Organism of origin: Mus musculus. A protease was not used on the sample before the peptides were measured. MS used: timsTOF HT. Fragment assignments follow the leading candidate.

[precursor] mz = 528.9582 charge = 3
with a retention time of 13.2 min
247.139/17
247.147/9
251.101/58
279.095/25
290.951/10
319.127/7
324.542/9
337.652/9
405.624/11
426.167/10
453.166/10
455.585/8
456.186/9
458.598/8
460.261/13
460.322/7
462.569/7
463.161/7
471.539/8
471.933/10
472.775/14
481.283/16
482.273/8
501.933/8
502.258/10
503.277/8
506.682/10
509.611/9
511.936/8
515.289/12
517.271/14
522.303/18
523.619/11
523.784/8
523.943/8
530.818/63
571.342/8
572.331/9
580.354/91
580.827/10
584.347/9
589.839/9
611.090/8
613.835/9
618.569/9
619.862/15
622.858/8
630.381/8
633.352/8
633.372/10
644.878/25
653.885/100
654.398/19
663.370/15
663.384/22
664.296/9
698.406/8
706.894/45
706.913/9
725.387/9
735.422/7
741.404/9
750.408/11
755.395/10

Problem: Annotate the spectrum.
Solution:
460.32: y4
481.28: y8^2
530.82: y9^2 +V
580.35: y10^2 +V
653.89: y11^2 +F
735.42: y12^2 +Y
279.10: b2 +DY
426.17: b3 +F
472.78: y8-NH3^2
522.30: y9-NH3^2
251.10: a2

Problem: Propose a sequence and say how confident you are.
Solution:
1. DYFVVNMKQKGKK (near certain, 99%)